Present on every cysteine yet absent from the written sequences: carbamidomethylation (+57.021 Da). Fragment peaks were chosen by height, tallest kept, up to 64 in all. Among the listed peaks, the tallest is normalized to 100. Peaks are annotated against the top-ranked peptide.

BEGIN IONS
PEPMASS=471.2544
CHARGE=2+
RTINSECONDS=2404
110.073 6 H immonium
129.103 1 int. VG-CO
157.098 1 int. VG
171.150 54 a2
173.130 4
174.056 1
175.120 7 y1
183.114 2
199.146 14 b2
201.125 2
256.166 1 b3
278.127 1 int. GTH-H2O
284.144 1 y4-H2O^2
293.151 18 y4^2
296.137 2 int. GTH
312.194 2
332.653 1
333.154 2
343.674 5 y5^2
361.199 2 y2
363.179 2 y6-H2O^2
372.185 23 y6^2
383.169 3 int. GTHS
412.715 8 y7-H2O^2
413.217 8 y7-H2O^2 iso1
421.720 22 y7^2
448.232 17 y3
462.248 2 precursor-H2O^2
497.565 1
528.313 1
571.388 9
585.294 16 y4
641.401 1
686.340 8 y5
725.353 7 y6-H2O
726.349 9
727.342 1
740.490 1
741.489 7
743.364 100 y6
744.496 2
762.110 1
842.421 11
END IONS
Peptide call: VVGTHSWR - very strong, 99%
Calculated mass: 940.4879 Da
Share of listed intensity explained: 85%
Observed mass: 940.494 Da

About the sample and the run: This one is from Homo sapiens. Fragmented by HCD.